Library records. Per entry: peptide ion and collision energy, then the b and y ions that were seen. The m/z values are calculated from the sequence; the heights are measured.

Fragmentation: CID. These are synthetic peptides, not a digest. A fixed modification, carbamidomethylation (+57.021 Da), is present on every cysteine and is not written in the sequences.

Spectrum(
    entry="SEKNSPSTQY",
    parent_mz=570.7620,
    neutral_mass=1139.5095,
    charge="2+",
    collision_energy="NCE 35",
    productMz=np.array([959.4429,924.4421,831.3843,796.3472,730.3366,682.3043,643.3046,595.2722,546.2518,527.2460,498.2195,480.2251,462.7247,459.2198,416.1958,411.1874,345.1768,310.1397,217.0819,182.0812]),
    y=np.array([398,581,323,172,172,140,75,1000,764,32,108,764,484,140,54,140,108,204,226,194]),
    ion=["b9","y8","b8","y7","b7","y6","b6","y5","b5","y9(2+)","y4","b9(2+)","y8(2+)","b4","b8(2+)","y3","b3","y2","b2","y1"]
)

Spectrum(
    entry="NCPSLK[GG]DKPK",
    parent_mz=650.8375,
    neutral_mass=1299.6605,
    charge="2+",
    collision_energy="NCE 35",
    productMz=np.array([1154.5623,1057.5095,1026.5942,929.4146,842.5094,814.3876,729.4254,593.8161,577.7848,572.2497,529.2584,513.8007,487.2875,465.2744,459.1656,372.2605,275.0808,244.1656]),
    y=np.array([10,100,1000,230,50,30,90,380,30,40,10,770,70,20,10,230,250,110]),
    ion=["b9","b8","y8","b7","y6","b6","y5","y9(2+)","b9(2+)","b5","b8(2+)","y8(2+)","y4","y7(2+)","b4","y3","b2","y2"]
)

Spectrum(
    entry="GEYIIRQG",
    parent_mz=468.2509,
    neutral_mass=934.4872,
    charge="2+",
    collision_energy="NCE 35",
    productMz=np.array([749.4304,732.4039,586.3671,576.3028,473.2831,463.2187,430.7349,375.2189,366.7056,360.1990,350.1347,204.0979,187.0713]),
    y=np.array([670,1000,790,690,250,10,670,800,70,880,780,320,510]),
    ion=["y6","b6","y5","b5","y4","b4","b7(2+)","y6(2+)","b6(2+)","y3","b3","y2","b2"]
)

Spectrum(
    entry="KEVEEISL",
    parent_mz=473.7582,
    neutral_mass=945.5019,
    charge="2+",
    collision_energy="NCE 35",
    productMz=np.array([815.4146,728.3825,689.3716,615.2985,590.3032,486.2558,461.2606,408.2109,364.6949,357.2133,332.2180,219.1339]),
    y=np.array([510,1000,20,210,70,100,90,250,20,90,130,610]),
    ion=["b7","b6","y6","b5","y5","b4","y4","b7(2+)","b6(2+)","b3","y3","y2"]
)

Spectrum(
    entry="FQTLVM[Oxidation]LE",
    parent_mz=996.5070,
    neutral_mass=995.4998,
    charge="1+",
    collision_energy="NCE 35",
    productMz=np.array([849.4387,736.3698,721.3801,620.3324,589.3344,507.2483,490.2660,408.1799]),
    y=np.array([1000,400,310,120,230,140,20,110]),
    ion=["y7","b6","y6","y5","b5","y4","b4","y3"]
)

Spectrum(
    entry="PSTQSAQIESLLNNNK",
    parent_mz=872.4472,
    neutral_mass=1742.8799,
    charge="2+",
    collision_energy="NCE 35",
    productMz=np.array([1646.8344,1597.7816,1559.8024,1483.7388,1458.7546,1369.6958,1330.6962,1255.6528,1243.6641,1172.6270,1142.5688,1044.5684,1029.4847,942.4527,931.4843,823.9208,813.4101,802.4418,780.4048,729.8810,715.4097,700.3260,665.8517,622.3357,602.3256,572.2675,522.7878,501.2303,489.2416,466.2458,414.1983,375.1987,286.1397,261.1557]),
    y=np.array([11,33,55,55,77,99,461,231,385,539,187,659,99,341,1000,55,385,758,143,66,341,253,55,33,450,77,11,99,461,44,176,121,33,33]),
    ion=["y15","b15","y14","b14","y13","b13","y12","b12","y11","y10","b11","y9","b10","b9","y8","y15(2+)","b8","y7","y14(2+)","y13(2+)","y6","b7","y12(2+)","y11(2+)","y5","b6","y9(2+)","b5","y4","y8(2+)","b4","y3","b3","y2"]
)